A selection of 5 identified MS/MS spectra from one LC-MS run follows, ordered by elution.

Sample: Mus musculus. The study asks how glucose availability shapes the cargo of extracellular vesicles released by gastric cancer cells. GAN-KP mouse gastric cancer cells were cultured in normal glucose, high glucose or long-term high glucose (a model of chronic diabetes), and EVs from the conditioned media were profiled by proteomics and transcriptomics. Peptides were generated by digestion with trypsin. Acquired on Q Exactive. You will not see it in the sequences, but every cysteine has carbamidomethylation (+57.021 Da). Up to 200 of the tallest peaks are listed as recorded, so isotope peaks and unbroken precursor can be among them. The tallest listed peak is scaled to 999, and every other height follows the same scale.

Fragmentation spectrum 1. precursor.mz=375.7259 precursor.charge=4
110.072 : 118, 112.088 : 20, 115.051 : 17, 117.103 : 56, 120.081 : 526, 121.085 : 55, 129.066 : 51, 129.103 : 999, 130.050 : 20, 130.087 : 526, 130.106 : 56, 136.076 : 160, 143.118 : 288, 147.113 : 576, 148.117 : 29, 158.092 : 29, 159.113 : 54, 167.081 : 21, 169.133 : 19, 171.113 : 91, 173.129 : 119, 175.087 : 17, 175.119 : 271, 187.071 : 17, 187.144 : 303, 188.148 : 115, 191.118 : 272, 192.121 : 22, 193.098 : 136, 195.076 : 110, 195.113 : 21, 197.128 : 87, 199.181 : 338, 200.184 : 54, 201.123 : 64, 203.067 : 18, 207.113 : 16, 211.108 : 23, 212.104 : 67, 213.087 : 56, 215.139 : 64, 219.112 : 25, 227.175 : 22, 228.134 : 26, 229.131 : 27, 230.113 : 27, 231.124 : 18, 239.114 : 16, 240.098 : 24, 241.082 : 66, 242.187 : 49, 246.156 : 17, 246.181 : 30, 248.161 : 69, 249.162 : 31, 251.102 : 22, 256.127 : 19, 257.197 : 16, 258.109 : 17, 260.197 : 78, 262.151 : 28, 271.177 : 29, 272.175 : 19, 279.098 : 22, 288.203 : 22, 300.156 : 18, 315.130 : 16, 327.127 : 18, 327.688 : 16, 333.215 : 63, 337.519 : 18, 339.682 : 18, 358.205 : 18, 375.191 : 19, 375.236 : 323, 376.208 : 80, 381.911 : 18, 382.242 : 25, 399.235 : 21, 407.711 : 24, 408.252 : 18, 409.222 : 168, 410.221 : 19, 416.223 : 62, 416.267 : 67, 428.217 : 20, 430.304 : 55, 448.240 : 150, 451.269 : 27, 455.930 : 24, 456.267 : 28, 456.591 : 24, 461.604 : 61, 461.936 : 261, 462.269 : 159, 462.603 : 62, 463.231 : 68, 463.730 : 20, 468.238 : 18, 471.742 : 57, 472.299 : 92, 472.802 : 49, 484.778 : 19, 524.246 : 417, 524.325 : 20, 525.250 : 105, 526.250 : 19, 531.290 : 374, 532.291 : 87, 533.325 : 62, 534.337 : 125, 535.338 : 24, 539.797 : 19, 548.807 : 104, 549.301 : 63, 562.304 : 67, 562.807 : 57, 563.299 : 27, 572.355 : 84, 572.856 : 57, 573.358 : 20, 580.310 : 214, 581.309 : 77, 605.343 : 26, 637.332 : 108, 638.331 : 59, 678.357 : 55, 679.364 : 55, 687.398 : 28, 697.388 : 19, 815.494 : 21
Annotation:
* 129.103 = y1-H2O
* 130.087 = y1-NH3
* 130.106 = y1-H2O 13C
* 147.113 = y1
* 148.117 = y1 13C
* 187.144 = y3^2+
* 211.108 = b2-NH3
* 228.134 = b2
* 242.187 = y2-H2O
* 260.197 = y2
* 381.911 = y10^3+
* 382.242 = y10^3+ 13C
* 408.252 = y7^2+
* 430.304 = y4
* 472.299 = y8^2+
* 472.802 = y8^2+ 13C
* 572.355 = y10^2+
* 572.856 = y10^2+ 13C
* 573.358 = y10^2+ 13C2
* 687.398 = y6
* 815.494 = y7
Call: VQESLKKQEGLLK
Assignment confidence: very strong, 99%
Precursor mass error: +1.7 ppm; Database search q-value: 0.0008; From protein: Programmed cell death 6-interacting protein (Pdcd6ip, Q9WU78); Location: 615-627

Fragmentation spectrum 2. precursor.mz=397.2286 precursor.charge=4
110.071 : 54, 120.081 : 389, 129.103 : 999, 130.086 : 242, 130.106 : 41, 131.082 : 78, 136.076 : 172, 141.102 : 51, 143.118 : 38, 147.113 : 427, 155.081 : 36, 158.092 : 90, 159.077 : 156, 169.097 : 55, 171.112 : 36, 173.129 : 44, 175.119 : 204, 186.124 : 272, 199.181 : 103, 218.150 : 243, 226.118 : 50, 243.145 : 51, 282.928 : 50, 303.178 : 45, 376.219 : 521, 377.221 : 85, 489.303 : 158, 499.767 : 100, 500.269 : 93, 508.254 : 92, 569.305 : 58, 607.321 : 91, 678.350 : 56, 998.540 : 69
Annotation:
* 129.103 = y1-H2O
* 130.086 = y1-NH3
* 130.106 = y1-H2O 13C
* 131.082 = int(SA-CO)
* 147.113 = y1
* 155.081 = int(GP)
* 159.077 = int(SA)
* 169.097 = b2-NH3
* 186.124 = b2
* 218.150 = y2
* 226.118 = b3-NH3
* 243.145 = b3
* 376.219 = y4
* 377.221 = y4 13C
* 489.303 = y5
* 499.767 = b10^2+
* 500.269 = b10^2+ 13C
Call: GKGPLKNTSDVISAAK
Assignment confidence: strong, 90%
Precursor mass error: +1.1 ppm; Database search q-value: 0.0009; From protein: Catenin alpha-1 (Ctnna1, P26231); Location: 732-747

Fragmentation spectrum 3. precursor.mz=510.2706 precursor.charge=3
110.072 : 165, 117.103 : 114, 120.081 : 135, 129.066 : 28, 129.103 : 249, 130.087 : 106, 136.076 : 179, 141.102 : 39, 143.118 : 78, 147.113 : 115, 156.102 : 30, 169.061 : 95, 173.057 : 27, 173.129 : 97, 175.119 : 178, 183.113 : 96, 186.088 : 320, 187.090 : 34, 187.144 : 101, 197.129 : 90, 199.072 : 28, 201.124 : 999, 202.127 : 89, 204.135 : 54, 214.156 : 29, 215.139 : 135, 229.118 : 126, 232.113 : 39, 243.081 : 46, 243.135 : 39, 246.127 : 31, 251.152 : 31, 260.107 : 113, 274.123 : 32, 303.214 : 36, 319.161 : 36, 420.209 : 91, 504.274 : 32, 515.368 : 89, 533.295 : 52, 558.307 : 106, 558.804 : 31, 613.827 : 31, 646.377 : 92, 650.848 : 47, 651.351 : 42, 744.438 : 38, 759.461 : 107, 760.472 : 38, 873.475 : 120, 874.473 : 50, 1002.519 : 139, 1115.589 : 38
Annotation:
* 129.103 = y1-H2O
* 130.087 = y1-NH3
* 147.113 = y1
* 186.088 = int(GQ)
* 187.090 = int(GQ) 13C
* 201.124 = a2
* 202.127 = a2 13C
* 215.139 = int(IE-CO)
* 229.118 = b2
* 243.135 = int(IE)
* 303.214 = y2
* 515.368 = y4
* 558.307 = y9^2+
* 558.804 = y9^2+ 13C
* 613.827 = y10-NH3^2+
* 650.848 = y11^2+
* 651.351 = y11^2+ 13C
* 744.438 = y6
* 873.475 = y7
* 874.473 = y7 13C
* 1002.519 = y8
Call: DLGQIEENDLVRK
Assignment confidence: very strong, 99%
Precursor mass error: +0.4 ppm; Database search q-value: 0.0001; From protein: Disco-interacting protein 2 homolog B (Dip2b, Q3UH60); Location: 973-985

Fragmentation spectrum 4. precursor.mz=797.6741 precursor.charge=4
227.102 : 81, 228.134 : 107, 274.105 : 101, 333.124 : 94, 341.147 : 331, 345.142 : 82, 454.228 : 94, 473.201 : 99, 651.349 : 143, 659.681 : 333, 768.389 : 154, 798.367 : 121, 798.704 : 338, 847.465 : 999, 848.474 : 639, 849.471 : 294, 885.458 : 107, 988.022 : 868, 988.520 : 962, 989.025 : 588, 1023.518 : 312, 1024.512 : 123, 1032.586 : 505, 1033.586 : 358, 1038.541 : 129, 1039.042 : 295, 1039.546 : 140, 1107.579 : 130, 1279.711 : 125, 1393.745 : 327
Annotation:
* 227.102 = int(PE)
* 228.134 = int(VQ)
* 274.105 = int(SGE)
* 341.147 = int(PEN)
* 345.142 = int(SGEA)
* 454.228 = int(PENL)
* 651.349 = y5
* 768.389 = b8-H2O
* 847.465 = y7
* 848.474 = y7 13C
* 849.471 = y7 13C2
* 885.458 = b9
* 988.022 = y17^2+
* 988.520 = y17^2+ 13C
* 989.025 = y17^2+ 13C2
* 1032.586 = y9
* 1033.586 = y9 13C
* 1038.541 = y18^2+
* 1039.042 = y18^2+ 13C
* 1039.546 = y18^2+ 13C2
* 1393.745 = y12
Call: IVSGEAQTVQVTPENLQDFVGKPVFTVER
Assignment confidence: strong, 90%
Precursor mass error: +3.5 ppm; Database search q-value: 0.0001; From protein: Lon protease homolog, mitochondrial (Lonp1, Q8CGK3); Location: 716-744

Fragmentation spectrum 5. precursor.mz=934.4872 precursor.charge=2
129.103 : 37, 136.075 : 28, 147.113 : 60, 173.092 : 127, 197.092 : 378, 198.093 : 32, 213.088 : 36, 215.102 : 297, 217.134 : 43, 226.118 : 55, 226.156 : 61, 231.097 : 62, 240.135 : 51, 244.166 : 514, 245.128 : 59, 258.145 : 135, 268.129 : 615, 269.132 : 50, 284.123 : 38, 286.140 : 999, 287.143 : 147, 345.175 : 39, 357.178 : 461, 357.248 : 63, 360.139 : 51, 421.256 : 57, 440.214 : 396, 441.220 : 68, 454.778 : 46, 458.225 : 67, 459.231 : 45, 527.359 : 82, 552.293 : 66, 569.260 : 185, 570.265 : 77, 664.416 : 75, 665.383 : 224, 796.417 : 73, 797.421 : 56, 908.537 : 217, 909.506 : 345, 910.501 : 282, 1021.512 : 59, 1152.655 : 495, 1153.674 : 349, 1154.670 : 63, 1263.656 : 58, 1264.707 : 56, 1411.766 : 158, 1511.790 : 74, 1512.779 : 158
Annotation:
* 129.103 = y1-H2O
* 147.113 = y1
* 173.092 = int(TA)
* 197.092 = b2-H2O
* 198.093 = b2-H2O 13C
* 213.088 = int(TE-H2O)
* 215.102 = b2
* 217.134 = int(PF-CO)
* 226.156 = y2-H2O
* 231.097 = int(TE)
* 244.166 = y2
* 245.128 = int(PF)
* 258.145 = a3
* 268.129 = b3-H2O
* 269.132 = b3-H2O 13C
* 286.140 = b3
* 287.143 = b3 13C
* 345.175 = int(TAAT)
* 357.178 = b4
* 357.248 = y3
* 360.139 = int(TEE)
* 421.256 = int(HGLL)
* 440.214 = b5-H2O
* 441.220 = b5-H2O 13C
* 458.225 = b5
* 527.359 = y5
* 552.293 = int(PFHGL)
* 569.260 = b6-H2O
* 570.265 = b6-H2O 13C
* 664.416 = y6
* 665.383 = int(PFHGLL)
* 908.537 = y8
* 1152.655 = y10
* 1511.790 = y13
Call: [Acetyl]-ATAATEEPFPFHGLLPK
Assignment confidence: very strong, 99%
Precursor mass error: +4.4 ppm; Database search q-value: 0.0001